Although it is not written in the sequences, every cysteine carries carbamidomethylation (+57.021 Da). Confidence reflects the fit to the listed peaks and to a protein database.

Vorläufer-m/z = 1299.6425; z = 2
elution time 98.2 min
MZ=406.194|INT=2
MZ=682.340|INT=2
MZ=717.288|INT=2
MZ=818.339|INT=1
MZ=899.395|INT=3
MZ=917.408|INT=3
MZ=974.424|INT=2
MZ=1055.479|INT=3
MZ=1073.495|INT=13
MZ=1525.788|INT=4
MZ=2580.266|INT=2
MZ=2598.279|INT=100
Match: YGYDFATVGVPGLTFNTIYLSGDK
Match probability: 0.90
Monoisotopic mass: 2597.2690 Da | Intensity explained: 98% | Cleavages seen: 7 of 23 | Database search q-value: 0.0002 | Observed mass: 2597.270 Da
Fragment assignments: prec at 2598.279 | b10 at 1073.495 | y14 at 1525.788 | b8 at 917.408 | b8-H2O at 899.395 | b10-H2O at 1055.479 | y6 at 682.340 | b6 at 717.288 | b9 at 974.424 | y4 at 406.194 | b7 at 818.339

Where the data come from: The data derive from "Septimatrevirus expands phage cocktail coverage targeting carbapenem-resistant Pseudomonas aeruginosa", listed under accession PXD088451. Septimatrevirus and Pbunavirus phages were isolated and characterized for host range against carbapenem-resistant Pseudomonas aeruginosa, cytotoxicity and cocktail stability. Proteomics was used to characterize a purified phage preparation (virion proteins); a single run is deposited. Peptides were produced with trypsin as the protease. Spectra were acquired on timsTOF HT.